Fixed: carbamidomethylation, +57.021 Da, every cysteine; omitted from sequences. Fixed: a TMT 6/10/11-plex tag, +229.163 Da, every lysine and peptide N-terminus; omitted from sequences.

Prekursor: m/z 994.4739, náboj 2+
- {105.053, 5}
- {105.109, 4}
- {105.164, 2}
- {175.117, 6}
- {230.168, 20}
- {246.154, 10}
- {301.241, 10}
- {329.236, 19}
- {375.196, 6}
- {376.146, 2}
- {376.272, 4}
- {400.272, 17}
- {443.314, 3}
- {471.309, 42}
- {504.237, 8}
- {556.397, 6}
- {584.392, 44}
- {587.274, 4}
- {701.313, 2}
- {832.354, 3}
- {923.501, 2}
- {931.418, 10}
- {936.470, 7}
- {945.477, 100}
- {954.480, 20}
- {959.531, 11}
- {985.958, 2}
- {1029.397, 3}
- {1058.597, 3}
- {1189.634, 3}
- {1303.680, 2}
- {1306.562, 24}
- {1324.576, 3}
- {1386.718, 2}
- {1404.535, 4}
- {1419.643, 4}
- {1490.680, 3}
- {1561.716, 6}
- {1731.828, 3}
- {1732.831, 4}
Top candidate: VAALPYDVMNT(ph)EEAR (99%)
PTMs: phosphorylation on T11
Chemical formula: C80[13C]4H136N20[15N]O30PS
Calculated monoisotopic mass: 1986.9325 Da
Explained intensity: 88%
Bonds covered: 12 of 14
Taxon: Clostridium acetobutylicum
Observed mass: 1986.933 Da
Order not fixed by the main ion series: P5-D7
Fragment ions:
| m/z | ion |
|---|---|
| 175.117 | y1 |
| 230.168 | cleaved tag |
| 246.154 | y2 |
| 301.241 | a1 |
| 329.236 | b1 |
| 375.196 | y3 |
| 376.146 | internal-PYD |
| 400.272 | b2 |
| 443.314 | a3 |
| 471.309 | b3 |
| 504.237 | y4 |
| 556.397 | a4 |
| 584.392 | b4 |
| 587.274 | y5-H3PO4 |
| 701.313 | y6-H3PO4 |
| 832.354 | y7-H3PO4 |
| 931.418 | y8-H3PO4 |
| 945.477 | precursor-H3PO4 2+ |
| 959.531 | b7 |
| 985.958 | precursor-NH3 2+ |
| 1029.397 | y8 |
| 1058.597 | b8 |
| 1189.634 | b9 |
| 1303.680 | b10 |
| 1306.562 | y11-H3PO4 |
| 1386.718 | b11-H3PO4 |
| 1404.535 | y11 |
| 1419.643 | y12-H3PO4 |
| 1490.680 | y13-H3PO4 |
| 1561.716 | y14-H3PO4 |

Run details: Source organism: Clostridium acetobutylicum. Conditions of this sample: medium: P2 fermentation medium. Enzymatic digestion was performed using trypsin. Spectra were acquired by HCD fragmentation; the instrument was Q Exactive.